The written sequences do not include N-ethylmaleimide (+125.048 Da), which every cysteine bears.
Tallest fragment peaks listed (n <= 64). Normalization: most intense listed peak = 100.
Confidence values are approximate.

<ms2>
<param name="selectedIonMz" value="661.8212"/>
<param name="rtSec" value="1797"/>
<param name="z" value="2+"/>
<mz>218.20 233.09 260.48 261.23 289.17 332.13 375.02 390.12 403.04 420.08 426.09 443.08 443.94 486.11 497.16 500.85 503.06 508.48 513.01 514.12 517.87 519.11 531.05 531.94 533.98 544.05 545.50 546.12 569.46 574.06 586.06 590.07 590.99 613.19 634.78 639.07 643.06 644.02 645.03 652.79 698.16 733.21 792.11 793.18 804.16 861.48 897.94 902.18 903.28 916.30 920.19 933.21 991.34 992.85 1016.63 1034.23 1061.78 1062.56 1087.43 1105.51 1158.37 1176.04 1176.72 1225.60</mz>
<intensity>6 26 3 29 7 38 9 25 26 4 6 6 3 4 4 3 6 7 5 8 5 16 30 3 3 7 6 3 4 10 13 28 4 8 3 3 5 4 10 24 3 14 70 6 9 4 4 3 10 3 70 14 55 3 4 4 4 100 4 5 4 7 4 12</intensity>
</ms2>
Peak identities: 289.17 = y3, 390.12 = y4, 519.11 = y5, 590.07 = y6, 792.11 = y8, 920.19 = y9, 991.34 = y10, 1062.56 = y11, 1225.60 = y12, 613.19 = y12^2, 261.23 = b2, 332.13 = b3, 403.04 = b4, 531.05 = b5, 733.21 = b7, 804.16 = b8, 933.21 = b9, 1034.23 = b10, 1105.51 = b11, 643.06 = y7-H2O, 902.18 = y9-H2O, 903.28 = y9-NH3, 513.01 = b5-H2O, 514.12 = b5-NH3, 645.03 = b6-NH3, 916.30 = b9-NH3, 1087.43 = b11-H2O, 1158.37 = b12-H2O, 233.09 = a2, 375.02 = a4, 503.06 = a5, 652.79 = parent-H2O^2, 531.94 = b5 isotope, 590.99 = y6 isotope, 793.18 = y8 isotope
Putative peptide: PYAAQMAAETAAK, probability 99%
Formula: C57H91N15O19S
Error: -4.4 ppm
Backbone bonds with an ion: 10 of 12
Observed mass: 1321.628 Da
Termini: one end was not made by the enzyme

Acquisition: Digestion protease: trypsin. Setup: Orbitrap Fusion Lumos, CID. MS2 resolution: low (0.5 m/z tolerance).